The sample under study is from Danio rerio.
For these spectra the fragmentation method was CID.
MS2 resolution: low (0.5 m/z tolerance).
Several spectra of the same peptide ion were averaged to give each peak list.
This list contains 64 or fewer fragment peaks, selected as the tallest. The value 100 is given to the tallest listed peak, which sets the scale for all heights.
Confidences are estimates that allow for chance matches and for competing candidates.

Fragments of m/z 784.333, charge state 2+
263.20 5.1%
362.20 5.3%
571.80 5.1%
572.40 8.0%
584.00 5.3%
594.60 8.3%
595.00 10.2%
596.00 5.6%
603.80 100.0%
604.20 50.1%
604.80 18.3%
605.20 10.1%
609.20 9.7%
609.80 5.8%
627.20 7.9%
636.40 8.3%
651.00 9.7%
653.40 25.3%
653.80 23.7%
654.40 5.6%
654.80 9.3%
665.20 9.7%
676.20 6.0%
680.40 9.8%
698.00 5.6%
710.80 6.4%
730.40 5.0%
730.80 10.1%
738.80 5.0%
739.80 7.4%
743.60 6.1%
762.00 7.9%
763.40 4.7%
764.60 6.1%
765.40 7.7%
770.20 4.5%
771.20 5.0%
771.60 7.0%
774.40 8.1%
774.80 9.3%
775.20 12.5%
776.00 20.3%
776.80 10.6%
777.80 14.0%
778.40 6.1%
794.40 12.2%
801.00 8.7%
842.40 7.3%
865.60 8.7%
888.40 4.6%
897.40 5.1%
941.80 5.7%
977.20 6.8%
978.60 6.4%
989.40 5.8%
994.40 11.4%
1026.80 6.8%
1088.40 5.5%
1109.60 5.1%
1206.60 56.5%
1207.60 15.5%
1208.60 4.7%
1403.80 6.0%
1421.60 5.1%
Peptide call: FDVPDEANAEM(+15.99)DAK (confidence 99%)
Modified residues: oxidation on M11
Chemical formula: C65H98N16O27S
Share of listed intensity explained: 44%
Bonds covered: 11 of 13
Identified fragments: 609.20 = y5, 680.40 = y6, 794.40 = y7, 865.60 = y8, 994.40 = y9, 1109.60 = y10, 1206.60 = y11, 603.80 = y11^2, 653.40 = y12^2, 710.80 = y13^2, 263.20 = b2, 362.20 = b3, 774.40 = b7, 888.40 = b8, 1088.40 = b10, 1421.60 = b13, 595.00 = y11-H2O^2, 775.20 = prec-H2O^2, 1207.60 = y11 M+1